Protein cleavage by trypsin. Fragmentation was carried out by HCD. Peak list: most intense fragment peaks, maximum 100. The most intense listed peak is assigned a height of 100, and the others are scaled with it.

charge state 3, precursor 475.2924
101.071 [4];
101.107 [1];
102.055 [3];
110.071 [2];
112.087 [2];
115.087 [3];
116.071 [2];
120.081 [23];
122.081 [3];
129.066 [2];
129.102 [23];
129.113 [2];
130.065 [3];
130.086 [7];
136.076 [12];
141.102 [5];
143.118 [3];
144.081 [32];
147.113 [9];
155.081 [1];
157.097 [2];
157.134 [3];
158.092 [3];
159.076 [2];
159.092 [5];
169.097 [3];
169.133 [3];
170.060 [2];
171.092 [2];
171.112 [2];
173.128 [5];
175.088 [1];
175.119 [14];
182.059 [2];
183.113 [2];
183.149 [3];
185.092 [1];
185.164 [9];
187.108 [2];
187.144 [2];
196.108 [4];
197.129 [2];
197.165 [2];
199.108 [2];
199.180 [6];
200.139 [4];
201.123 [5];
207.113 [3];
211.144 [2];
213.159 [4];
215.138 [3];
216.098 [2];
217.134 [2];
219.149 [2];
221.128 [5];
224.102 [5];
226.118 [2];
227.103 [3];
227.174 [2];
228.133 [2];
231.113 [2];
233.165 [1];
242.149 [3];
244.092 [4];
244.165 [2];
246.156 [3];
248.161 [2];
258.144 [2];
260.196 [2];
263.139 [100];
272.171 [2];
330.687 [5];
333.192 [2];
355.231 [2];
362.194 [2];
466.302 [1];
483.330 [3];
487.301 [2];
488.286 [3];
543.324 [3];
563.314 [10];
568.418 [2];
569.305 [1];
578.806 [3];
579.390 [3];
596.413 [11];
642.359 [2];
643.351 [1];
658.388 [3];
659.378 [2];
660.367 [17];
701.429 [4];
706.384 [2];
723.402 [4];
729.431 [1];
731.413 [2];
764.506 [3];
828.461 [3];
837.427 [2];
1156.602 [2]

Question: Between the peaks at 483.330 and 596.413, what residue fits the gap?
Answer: For a gap of 113.083, the match is leucine or isoleucine (L/I), with residue mass 113.084.

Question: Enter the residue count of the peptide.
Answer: Length: 13 residues.

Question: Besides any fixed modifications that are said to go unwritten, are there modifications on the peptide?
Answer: Negative.

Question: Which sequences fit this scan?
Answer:
  KLLQLPAPSTSLR 99%

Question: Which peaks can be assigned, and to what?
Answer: {"175.119": "y1 +R", "563.314": "y5", "660.367": "y6 +P", "330.687": "y6²⁺", "731.413": "y7 +A", "828.461": "y8 +P", "483.330": "b4", "596.413": "b5 +L", "764.506": "b7 +PA", "158.092": "y1-NH3", "642.359": "y6-H2O", "169.133": "b3-H2O²⁺", "466.302": "b4-NH3", "233.165": "b4-H2O²⁺", "579.390": "b5-NH3", "101.107": "a1", "568.418": "a5", "101.071": "immonium Q", "112.087": "immonium R-NH3", "129.113": "immonium R"}

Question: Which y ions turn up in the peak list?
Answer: y1, y5, y6, y7 and y8.

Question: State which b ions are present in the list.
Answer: b4, b5 and b7.

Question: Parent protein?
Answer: UDP-glucose:glycoprotein glucosyltransferase (PANT1444_LOCUS22138, A0A7S0NGR9, Phaeocystis antarctica), residues 457 to 469.